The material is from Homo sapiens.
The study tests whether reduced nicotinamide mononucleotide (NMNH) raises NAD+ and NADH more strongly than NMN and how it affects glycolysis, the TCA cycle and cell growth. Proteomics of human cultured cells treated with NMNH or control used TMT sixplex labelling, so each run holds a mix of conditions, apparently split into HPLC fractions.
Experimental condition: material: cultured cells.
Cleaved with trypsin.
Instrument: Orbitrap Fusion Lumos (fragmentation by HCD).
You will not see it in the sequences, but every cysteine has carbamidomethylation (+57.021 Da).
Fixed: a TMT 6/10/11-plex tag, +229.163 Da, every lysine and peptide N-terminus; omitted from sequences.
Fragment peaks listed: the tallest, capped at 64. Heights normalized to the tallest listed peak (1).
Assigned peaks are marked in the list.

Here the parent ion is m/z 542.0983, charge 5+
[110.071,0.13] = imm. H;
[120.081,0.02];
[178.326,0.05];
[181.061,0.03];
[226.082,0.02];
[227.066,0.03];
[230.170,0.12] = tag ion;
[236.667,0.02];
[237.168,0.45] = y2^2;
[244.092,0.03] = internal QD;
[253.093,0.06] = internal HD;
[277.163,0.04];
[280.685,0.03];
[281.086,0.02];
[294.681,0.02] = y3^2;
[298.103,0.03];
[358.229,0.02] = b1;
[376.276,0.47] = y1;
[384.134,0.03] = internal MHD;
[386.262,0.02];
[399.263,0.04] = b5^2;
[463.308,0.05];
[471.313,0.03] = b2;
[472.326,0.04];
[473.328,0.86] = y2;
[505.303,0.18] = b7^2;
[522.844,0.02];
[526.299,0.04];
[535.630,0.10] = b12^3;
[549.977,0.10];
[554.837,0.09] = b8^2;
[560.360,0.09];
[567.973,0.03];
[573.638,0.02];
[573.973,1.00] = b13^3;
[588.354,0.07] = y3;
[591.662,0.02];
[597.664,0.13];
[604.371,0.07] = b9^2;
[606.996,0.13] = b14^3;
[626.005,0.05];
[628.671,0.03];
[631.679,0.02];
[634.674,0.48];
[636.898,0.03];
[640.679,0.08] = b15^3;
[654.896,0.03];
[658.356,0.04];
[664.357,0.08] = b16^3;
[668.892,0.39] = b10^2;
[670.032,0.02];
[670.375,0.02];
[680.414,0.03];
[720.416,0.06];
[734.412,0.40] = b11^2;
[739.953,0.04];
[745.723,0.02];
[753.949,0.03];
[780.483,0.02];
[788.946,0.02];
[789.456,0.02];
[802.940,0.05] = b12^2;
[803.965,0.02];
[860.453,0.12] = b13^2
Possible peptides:
* QLVARPDVVEMHDVTAQDPK [secure]
Modifications: only the fixed ones
Bonds covered: 16 of 19
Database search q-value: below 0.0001
Protein match: Splicing factor 3B subunit 2 (SF3B2, Q13435)
Protein positions: 467-486
Measured neutral mass: 2705.455 Da